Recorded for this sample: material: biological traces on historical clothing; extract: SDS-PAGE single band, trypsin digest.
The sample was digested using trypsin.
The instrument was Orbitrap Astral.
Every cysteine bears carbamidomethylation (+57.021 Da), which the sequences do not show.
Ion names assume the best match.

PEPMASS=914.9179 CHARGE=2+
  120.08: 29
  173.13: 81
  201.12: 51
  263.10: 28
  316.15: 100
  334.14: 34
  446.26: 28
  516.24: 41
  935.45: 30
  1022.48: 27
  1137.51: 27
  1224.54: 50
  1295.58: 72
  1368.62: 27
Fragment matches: 120.08 (Imm-F) | 173.13 (a2) | 201.12 (b2) | 263.10 (int(DF)) | 316.15 (b3) | 334.14 (int(DFA)) | 446.26 (y4) | 516.24 (b5-H2O) | 935.45 (y9) | 1022.48 (y10) | 1137.51 (y11) | 1224.54 (y12) | 1295.58 (y13)
Suggested sequence: TVDFAASDSAMSEADIAK
Conf.: 90%
Modified residues: none; Monoisotopic mass: 1827.8197 Da; Error: +0.9 ppm; Matched intensity: 96%; Bond coverage: 8 of 17; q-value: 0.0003; Observed mass: 1827.821 Da; Order not shown by the fragments: T1-V2, F4-A5, A10-A14, D15-K18